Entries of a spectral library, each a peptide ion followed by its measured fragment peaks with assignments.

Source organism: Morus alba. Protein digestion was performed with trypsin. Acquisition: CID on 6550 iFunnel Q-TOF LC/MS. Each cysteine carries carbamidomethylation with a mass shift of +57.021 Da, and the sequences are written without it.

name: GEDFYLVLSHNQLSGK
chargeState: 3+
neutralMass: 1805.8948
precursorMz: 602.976
peak_mz: [1082.592, 983.514, 870.441, 811.419, 810.917, 793.411, 783.415, 753.909, 753.409, 679.873, 679.661, 646.346, 639.310, 598.849, 598.352, 598.337, 596.963, 578.291, 561.168, 557.652, 541.796, 539.249, 513.254, 507.494, 492.269, 486.890, 483.766, 476.246, 449.163, 435.716, 426.225, 426.164, 421.171, 404.249, 381.142, 367.229, 311.137, 302.095, 300.189, 293.108, 291.165, 277.153, 266.184, 245.077, 235.107, 227.173, 204.132, 187.071, 185.164, 171.111, 171.039, 160.076, 159.076, 143.116, 141.065, 136.073, 129.101, 120.081, 110.072, 102.053, 86.095, 85.028, 84.043, 72.081]
relInt: [92, 115, 64, 756, 647, 52, 85, 155, 121, 455, 57, 68, 53, 230, 166, 81, 70, 61, 50, 59, 219, 48, 63, 48, 102, 65, 48, 48, 61, 66, 53, 127, 105, 52, 58, 56, 92, 365, 56, 51, 186, 104, 49, 81, 256, 54, 104, 1000, 74, 199, 60, 55, 754, 95, 337, 229, 120, 91, 86, 120, 220, 85, 176, 85]
ann: ["y10", "y9", "y8", "y14^2+ M+1", "y14^2+", null, "y7", "y13^2+ M+1", "y13^2+", "y12^2+", null, "y6", null, null, null, "y11^2+", "p-H2O^3+", null, null, null, "y10^2+", "DFYL internal", null, null, "y9^2+", null, null, null, "b4", null, null, "DFY internal", "a4", "y4", null, null, "FY internal", "b3", "VLS internal", null, "y3", "YL internal", null, "ED internal", null, null, "y2", "b2", null, null, null, null, "a2", null, null, "immonium Y", "y1-H2O", "immonium F", "immonium H", "immonium E", "immonium L/I", null, "immonium E-H2O", "immonium V"]
Assignment confidence: 99%